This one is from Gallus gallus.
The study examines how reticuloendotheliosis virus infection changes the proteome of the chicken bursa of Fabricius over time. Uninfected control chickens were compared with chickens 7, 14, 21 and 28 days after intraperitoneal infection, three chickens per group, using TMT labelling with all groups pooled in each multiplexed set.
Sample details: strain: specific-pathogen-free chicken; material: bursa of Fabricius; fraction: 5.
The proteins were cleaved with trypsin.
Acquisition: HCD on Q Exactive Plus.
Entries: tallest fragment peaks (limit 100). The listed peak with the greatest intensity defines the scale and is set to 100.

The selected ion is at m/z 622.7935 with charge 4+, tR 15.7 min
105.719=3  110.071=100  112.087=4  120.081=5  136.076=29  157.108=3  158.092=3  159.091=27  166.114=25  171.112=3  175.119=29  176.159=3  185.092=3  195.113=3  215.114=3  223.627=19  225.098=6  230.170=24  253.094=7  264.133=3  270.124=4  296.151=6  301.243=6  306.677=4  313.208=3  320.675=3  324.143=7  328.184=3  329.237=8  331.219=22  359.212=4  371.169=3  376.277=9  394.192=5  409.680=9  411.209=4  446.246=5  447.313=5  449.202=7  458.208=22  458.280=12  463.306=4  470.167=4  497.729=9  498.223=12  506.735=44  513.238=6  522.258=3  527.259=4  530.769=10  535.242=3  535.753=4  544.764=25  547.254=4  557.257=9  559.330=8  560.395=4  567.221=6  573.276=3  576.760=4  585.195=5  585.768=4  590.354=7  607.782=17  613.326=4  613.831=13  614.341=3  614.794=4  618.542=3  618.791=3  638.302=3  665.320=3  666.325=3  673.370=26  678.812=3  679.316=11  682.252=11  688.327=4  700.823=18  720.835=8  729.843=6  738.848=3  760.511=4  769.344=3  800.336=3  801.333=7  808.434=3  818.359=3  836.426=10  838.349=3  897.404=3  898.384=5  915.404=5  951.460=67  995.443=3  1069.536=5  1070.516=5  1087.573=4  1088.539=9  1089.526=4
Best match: [+229.1629]-VETNYDHWTTPPPC[+57.0215]DDRR - firm, 99%
Modified residues: a TMT 6/10/11-plex tag on the N-terminus and carbamidomethylation on C14
Formula: C104[13C]4H159N30[15N]O35S
Monoisotopic mass: 2487.1440 Da
Mass error: +0.4 ppm
Matched intensity: 80%
Backbone bonds with an ion: 15 of 17
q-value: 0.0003
Protein's organism: Gallus gallus
Neutral mass: 2487.145 Da
Assigned peaks: 110.07: Imm-H, 112.09: Imm-R-NH3, 136.08: Imm-Y, 157.11: y_1-H2O, 158.09: y_1-NH3, 159.09: Imm-W, 166.11: y_2 2+, 175.12: y_1, 195.11: int(PP), 215.11: y_3-NH3 2+, 223.63: y_3 2+, 225.10: int(DH-CO), 230.17: tag ion, 253.09: int(DH), 296.15: int(HW-CO), 301.24: a_1, 313.21: y_2-H2O, 324.14: int(HW), 329.24: b_1, 331.22: y_2, 409.68: y_6 2+, 446.25: y_3, 449.20: y_7-H2O 2+, 458.21: y_7 2+, 458.28: b_2, 470.17: int(PPC[+57.0215]D), 497.73: y_8-H2O 2+, 498.22: y_8-NH3 2+, 506.74: y_8 2+, 513.24: y_12 3+, 535.75: b_7-H2O 2+, 544.76: b_7 2+, 557.26: y_9 2+, 559.33: b_3, 567.22: int(PPPC[+57.0215]D), 585.20: int(PPC[+57.0215]DD), 607.78: y_10 2+, 618.54: precursor-NH3 4+, 618.79: precursor-NH3 4+ iso1, 673.37: b_4, 679.32: b_9-H2O 2+, 682.25: int(PPPC[+57.0215]DD), 688.33: b_9 2+, 700.82: y_11 2+, 729.84: b_10-H2O 2+, 738.85: b_10 2+, 769.34: y_12 2+, 800.34: y_6-H2O, 801.33: y_6-NH3, 808.43: a_5, 818.36: y_6, 836.43: b_5, 897.40: y_7-H2O, 898.38: y_7-NH3, 915.40: y_7, 951.46: b_6, 995.44: y_8-NH3, 1070.52: b_7-H2O